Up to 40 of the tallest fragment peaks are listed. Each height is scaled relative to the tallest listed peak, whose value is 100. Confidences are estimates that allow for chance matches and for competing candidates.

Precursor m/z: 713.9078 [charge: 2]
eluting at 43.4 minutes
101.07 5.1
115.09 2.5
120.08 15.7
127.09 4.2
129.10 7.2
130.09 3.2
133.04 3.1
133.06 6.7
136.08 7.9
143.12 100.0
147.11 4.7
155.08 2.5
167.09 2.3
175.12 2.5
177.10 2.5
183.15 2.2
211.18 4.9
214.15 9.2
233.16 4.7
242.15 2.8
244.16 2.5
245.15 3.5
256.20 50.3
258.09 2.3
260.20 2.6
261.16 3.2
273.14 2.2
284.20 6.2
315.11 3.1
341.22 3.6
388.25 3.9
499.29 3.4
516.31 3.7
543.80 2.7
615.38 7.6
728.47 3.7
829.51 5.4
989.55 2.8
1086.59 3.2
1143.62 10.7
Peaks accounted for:
147.11	y1
260.20	y2
388.25	y4
516.31	y5
615.38	y6
728.47	y7
829.51	y8
989.55	y9
1086.59	y10
543.80	y10^2
1143.62	y11
284.20	b2
341.22	b3
129.10	y1-H2O
130.09	y1-NH3
499.29	y5-NH3
143.12	a1
256.20	a2
127.09	int. GP-CO
155.08	int. GP
242.15	int. GAL
258.09	int. PC(cam)
315.11	int. GPC(cam)
101.07	Imm-Q
133.04	Imm-C(cam)
Leading candidate: (cam)-ILGPC(cam)TIVQGALK (0.35) / (cam)-ILGPC(cam)TLVQGALK (0.35)
The I/L forms fit the peaks equally well.

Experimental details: Recorded for this sample: genotype: wild type. Digestion of the proteins employed trypsin. The experiment used HCD for fragmentation.